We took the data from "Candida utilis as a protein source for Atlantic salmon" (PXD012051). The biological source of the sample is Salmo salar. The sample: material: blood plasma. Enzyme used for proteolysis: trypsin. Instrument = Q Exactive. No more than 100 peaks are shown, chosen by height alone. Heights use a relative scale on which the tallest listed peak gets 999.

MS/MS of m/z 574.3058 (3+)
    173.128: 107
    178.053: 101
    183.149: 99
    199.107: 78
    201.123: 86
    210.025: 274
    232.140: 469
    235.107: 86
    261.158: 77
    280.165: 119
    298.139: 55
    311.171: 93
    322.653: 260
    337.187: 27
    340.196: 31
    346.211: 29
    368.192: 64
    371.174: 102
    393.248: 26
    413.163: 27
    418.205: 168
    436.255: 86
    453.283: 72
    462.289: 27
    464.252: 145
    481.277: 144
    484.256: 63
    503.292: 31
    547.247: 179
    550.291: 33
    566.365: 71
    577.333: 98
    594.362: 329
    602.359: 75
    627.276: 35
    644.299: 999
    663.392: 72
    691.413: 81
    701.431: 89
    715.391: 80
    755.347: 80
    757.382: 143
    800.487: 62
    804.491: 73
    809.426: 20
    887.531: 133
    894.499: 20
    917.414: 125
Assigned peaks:
ion	m/z
y2	232.140
y4	418.205
y5	547.247
y6	644.299
y6++	322.653
y7	757.382
y8	917.414
b5	481.277
b6	594.362
b7	691.413
b8	804.491
y6-NH3	627.276
b5-NH3	464.252
b6-NH3	577.333
a5	453.283
a6	566.365
int. PEA	298.139
int. PNV	311.171
int. GPNV	368.192
int. PIC(cam)	371.174
int. PEAD	413.163
int. LPIC(cam)	484.256
Peptide call: LGPNVLPIC(cam)LPEADGR, 0.99
Formula: C75H125N21O23S; Matched intensity: 66%; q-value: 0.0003; Protein: Mannan-binding lectin serine protease 2 (LOC106597909, A0A1S3QWE3); Position in protein: 541-556; Taxon: Salmo salar; Residues the ladder does not order: L1-V5, A13-D14, G15-R16